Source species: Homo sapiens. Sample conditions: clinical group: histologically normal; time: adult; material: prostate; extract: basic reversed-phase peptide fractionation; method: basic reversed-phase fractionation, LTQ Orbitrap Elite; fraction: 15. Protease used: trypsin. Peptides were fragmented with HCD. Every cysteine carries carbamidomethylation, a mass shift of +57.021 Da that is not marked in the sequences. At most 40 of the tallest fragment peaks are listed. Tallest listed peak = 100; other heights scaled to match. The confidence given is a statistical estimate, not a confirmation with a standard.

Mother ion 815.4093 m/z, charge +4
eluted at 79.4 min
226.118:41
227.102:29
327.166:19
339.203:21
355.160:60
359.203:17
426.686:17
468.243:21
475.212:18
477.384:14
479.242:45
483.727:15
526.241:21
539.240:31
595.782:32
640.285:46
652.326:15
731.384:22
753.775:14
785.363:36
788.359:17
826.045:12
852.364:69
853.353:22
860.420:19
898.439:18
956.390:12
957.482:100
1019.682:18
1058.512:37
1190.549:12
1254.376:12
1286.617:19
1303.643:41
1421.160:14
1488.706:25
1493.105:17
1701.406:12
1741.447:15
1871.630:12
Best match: M(ox)QHLNPDPQLIPEQITTDITPECLVSPR
Assignment confidence: 90%
Intensity explained: 65%; From protein: Fermitin family homolog 2 (FERMT2, Q96AC1); Protein's organism: Homo sapiens; Order taken from the database: M1-L4, P6-D7, P12-T20, C23-V25, S26-R28
What each peak is:
226.118:41 internal PQ
227.102:29 internal PE
327.166:19 n/a
339.203:21 internal PQL
355.160:60 internal PEQ
359.203:17 y(3)
426.686:17 b(7)²⁺
468.243:21 internal IPEQ
475.212:18 b(8)²⁺
477.384:14 n/a
479.242:45 y(8)²⁺
483.727:15 n/a
526.241:21 b(4)
539.240:31 b(9)²⁺
595.782:32 b(10)²⁺
640.285:46 b(5)
652.326:15 b(11)²⁺
731.384:22 y(6)
753.775:14 n/a
785.363:36 n/a
788.359:17 n/a
826.045:12 n/a
852.364:69 b(7)
853.353:22 n/a
860.420:19 y(7)
898.439:18 n/a
956.390:12 n/a
957.482:100 y(8)
1019.682:18 n/a
1058.512:37 n/a
1190.549:12 b(10)
1254.376:12 n/a
1286.617:19 n/a
1303.643:41 b(11)
1421.160:14 n/a
1488.706:25 n/a
1493.105:17 n/a
1701.406:12 n/a
1741.447:15 n/a
1871.630:12 n/a